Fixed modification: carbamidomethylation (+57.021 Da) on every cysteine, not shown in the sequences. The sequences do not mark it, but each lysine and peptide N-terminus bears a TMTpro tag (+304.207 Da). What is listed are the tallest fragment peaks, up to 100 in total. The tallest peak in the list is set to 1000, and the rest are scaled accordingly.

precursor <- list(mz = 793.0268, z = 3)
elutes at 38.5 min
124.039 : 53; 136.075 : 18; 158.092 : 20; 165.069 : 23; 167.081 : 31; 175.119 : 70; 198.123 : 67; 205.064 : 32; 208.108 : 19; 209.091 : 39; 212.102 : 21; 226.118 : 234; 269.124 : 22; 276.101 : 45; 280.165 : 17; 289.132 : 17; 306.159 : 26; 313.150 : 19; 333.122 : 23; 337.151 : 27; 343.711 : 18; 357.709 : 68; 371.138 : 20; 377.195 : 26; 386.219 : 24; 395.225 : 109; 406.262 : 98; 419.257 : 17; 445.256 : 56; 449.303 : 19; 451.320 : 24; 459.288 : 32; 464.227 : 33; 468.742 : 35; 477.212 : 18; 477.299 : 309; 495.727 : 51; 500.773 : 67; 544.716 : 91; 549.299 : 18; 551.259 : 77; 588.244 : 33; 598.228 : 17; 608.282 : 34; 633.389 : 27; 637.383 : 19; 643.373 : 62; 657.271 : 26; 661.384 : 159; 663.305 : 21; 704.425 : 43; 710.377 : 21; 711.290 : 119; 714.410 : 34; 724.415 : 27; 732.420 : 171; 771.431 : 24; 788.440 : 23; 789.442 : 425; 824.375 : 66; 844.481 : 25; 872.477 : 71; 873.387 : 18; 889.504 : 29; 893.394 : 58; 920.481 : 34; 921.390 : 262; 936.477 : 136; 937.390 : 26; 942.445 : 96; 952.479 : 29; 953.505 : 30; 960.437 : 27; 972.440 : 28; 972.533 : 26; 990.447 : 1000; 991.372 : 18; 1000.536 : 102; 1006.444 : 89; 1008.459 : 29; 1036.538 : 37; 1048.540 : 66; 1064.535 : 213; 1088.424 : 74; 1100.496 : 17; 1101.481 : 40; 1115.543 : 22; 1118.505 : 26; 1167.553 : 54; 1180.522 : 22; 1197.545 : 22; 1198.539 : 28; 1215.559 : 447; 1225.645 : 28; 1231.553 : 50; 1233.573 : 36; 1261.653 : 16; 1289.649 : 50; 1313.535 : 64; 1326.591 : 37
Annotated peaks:
- 175.119: y(1)+
- 306.159: y(2)+
- 377.195: y(3)+
- 464.227: y(4)+
- 551.259: y(5)+
- 711.290: y(6)+
- 824.375: y(7)+
- 991.372: y(8)+
- 1088.424: y(9)+
- 544.716: y(9)++
- 1313.535: y(11)+
- 657.271: y(11)++
- 406.262: b(1)+
- 477.299: b(2)+
- 661.384: b(4)+
- 732.420: b(5)+
- 789.442: b(6)+
- 936.477: b(7)+
- 1064.535: b(8)+
- 1289.649: b(10)+
- 158.092: y(1)-NH3+
- 289.132: y(2)-NH3+
- 893.394: y(8)-H3PO4+
- 990.447: y(9)-H3PO4+
- 495.727: y(9)-H3PO4++
- 1118.505: y(10)-H3PO4+
- 1215.559: y(11)-H3PO4+
- 608.282: y(11)-H3PO4++
- 459.288: b(2)-H2O+
- 643.373: b(4)-H2O+
- 714.410: b(5)-H2O+
- 771.431: b(6)-H2O+
- 872.477: b(7)-CH4SO+
- 1000.536: b(8)-CH4SO+
- 1225.645: b(10)-CH4SO+
- 449.303: a(2)+
- 633.389: a(4)+
- 704.425: a(5)+
- 1036.538: a(8)+
- 1261.653: a(10)+
- 198.123: int QP-CO
- 205.064: int GM(+15.99)
- 226.118: int QP
- 276.101: int M(+15.99)Q
- 313.150: int PSAG
- 333.122: int GM(+15.99)Q
- 588.244: int PSAGM(+15.99)Q
Putative peptide: TAPSAGM(+15.99)QPQPS(+79.97)LCSSAMR
How sure: 99%
PTMs: oxidation on M7 and phosphorylation on S12
Error: -0.5 ppm
Bonds covered: 16 of 18
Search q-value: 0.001
From protein: Calcium/calmodulin-dependent protein kinase type II subunit gamma (CAMK2G, Q13555)
Residues: 408-426
Species: Homo sapiens
Residues whose order the peaks leave open: P3-S4, P9-Q10

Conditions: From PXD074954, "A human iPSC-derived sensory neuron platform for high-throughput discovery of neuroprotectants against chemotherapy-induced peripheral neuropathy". Species of origin: Homo sapiens. Sample details: run type: fraction series; extract: Fe-NTA phosphopeptide enrichment; fraction: 4. Digestion protease: trypsin. Fragmentation: HCD; instrument: Orbitrap Ascend.